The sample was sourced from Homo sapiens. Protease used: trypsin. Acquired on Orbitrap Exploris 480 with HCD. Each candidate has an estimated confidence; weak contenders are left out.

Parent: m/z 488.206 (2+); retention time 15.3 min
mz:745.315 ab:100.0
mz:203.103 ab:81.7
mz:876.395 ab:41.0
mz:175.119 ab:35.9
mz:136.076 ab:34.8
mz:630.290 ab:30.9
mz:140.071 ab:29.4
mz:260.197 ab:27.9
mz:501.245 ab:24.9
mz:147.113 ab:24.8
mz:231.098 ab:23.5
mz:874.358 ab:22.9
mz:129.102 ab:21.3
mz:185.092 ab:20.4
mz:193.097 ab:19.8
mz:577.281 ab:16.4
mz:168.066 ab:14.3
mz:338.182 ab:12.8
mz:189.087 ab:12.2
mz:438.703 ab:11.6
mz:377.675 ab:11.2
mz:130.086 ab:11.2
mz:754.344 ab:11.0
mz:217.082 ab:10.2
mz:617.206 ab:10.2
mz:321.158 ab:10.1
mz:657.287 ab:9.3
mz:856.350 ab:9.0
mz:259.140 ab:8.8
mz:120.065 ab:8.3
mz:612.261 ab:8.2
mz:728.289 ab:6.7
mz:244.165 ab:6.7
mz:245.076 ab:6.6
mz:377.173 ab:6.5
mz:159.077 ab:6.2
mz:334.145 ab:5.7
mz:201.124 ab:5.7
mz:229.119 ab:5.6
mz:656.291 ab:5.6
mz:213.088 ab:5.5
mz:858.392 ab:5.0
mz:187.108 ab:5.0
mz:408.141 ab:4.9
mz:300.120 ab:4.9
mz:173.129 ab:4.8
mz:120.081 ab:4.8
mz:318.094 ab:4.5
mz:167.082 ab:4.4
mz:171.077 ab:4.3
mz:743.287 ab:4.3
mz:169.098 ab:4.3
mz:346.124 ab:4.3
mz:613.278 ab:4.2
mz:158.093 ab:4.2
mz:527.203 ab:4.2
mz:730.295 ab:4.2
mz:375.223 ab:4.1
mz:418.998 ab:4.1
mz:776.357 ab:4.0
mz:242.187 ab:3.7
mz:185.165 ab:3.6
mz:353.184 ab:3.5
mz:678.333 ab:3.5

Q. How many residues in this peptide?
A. Number of residues: 7.

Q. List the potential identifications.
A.
- TEDEYYR - 99%

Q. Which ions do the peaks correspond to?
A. y(5) (745.32) | a(2) (203.10) | y(1) (175.12) | Imm-Y (136.08) | y(4) (630.29) | y(3) (501.25) | b(2) (231.10) | y(6) (874.36) | y(2) (338.18) | internal-ED-CO (217.08) | y(2)-NH3 (321.16) | y(6)-H2O (856.35) | y(5)-NH3 (728.29) | internal-ED (245.08) | b(2)-H2O (213.09) | internal-DEY (408.14) | b(3) (346.12) | y(1)-NH3 (158.09)

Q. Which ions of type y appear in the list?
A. y1, y2, y3, y4, y5 and y6.

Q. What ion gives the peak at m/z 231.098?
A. The peak at m/z 231.098 comes from b(2), that is, the first 2 residues (TE), charge 1+.

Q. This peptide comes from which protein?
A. Cystatin-S (CST4, P01036), residues 59 to 65; the same sequence is also encoded elsewhere (other genes: 1).